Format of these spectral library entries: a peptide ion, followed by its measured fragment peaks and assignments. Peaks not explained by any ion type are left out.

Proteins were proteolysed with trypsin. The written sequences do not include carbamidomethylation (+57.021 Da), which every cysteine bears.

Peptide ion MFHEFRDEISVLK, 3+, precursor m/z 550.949
120.081, 49 imm F; 129.102, 78 y(1)-H2O; 130.086, 89 y(1)-NH3; 147.113, 100 y(1); 183.113, 14 IS-H2O internal; 201.124, 22 IS internal; 239.116, 4 HE-CO internal; 242.187, 10 y(2)-H2O; 245.077, 18 DE internal; 251.121, 91 a(2)
260.197, 42 y(2); 267.110, 12 HE internal; 279.116, 9 b(2); 285.134, 19 FH internal; 358.161, 4 DEI internal; 398.165, 4 b(3)-H2O; 416.176, 19 b(3); 446.297, 9 y(4); 1274.565, 12 b(10)-H2O; 1292.575, 9 b(10)
1293.577, 12 b(10)+i
Confidence: 0.99